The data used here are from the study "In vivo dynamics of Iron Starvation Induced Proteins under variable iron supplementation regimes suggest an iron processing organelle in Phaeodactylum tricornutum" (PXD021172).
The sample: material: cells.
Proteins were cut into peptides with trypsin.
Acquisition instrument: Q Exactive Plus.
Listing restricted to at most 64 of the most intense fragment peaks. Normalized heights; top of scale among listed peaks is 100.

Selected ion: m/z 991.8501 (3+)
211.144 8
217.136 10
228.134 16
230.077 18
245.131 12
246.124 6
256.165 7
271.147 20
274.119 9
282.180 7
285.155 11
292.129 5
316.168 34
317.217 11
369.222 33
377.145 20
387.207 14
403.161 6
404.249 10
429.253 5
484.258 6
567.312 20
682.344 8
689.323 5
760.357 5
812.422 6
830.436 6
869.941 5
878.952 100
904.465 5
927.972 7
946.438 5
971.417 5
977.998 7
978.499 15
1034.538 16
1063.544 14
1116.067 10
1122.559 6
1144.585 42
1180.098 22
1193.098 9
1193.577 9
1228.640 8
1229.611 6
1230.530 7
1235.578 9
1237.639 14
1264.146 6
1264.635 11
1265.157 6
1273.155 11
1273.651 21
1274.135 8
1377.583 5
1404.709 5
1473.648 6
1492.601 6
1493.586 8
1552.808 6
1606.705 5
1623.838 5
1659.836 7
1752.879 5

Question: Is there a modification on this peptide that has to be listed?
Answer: Yes. Modification entry: oxidation on M3.

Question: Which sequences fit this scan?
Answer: IAM[+15.9949]LAVAGYLTTEAGYRLPGNIDYSGLK
Chance of being right: 99%

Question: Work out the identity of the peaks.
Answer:
228.13 internal VAG
285.16 internal GNI
292.13 internal AGY
317.22 y3
404.25 y4
567.31 y5
682.34 y6
812.42 y15^2
978.00 y18^2
978.50 y18^2 isotope
1034.54 y19^2
1063.54 y10
1116.07 y20^2
1144.59 y21^2
1180.10 y22^2
1229.61 y23^2
1265.16 y24^2
1552.81 y14
1623.84 y15
1752.88 y16